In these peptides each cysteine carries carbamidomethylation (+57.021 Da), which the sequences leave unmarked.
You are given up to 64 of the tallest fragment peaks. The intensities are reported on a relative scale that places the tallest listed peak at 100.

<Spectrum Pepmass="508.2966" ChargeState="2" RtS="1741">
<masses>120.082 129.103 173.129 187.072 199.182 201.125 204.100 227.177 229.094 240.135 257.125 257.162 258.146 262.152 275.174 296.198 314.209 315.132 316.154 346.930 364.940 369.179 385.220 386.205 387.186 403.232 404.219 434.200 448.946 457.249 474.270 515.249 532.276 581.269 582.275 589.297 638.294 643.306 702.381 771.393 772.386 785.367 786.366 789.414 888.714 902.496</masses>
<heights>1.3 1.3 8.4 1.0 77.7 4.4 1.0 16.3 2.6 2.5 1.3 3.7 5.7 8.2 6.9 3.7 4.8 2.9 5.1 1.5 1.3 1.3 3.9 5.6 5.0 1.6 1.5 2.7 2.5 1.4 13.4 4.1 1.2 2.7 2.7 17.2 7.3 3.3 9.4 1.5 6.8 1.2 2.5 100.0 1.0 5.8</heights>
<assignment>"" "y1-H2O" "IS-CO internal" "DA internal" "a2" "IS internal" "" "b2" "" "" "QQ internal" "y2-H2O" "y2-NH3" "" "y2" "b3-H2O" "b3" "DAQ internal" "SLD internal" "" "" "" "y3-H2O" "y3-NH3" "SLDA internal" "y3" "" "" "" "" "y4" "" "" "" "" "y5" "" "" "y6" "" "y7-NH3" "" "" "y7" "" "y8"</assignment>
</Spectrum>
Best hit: LISLDAQQK 99%
Formula: C44H78N12O15
Theoretical neutral mass: 1014.5710 Da
Error: +7.6 ppm
Explained intensity: 85%
Bonds covered: 7 of 8
Protein: Deuterosome assembly protein 1 (DEUP1, Q05D60)
Taxon: Homo sapiens

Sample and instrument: Sample organism: Homo sapiens. Fragmentation was carried out by HCD.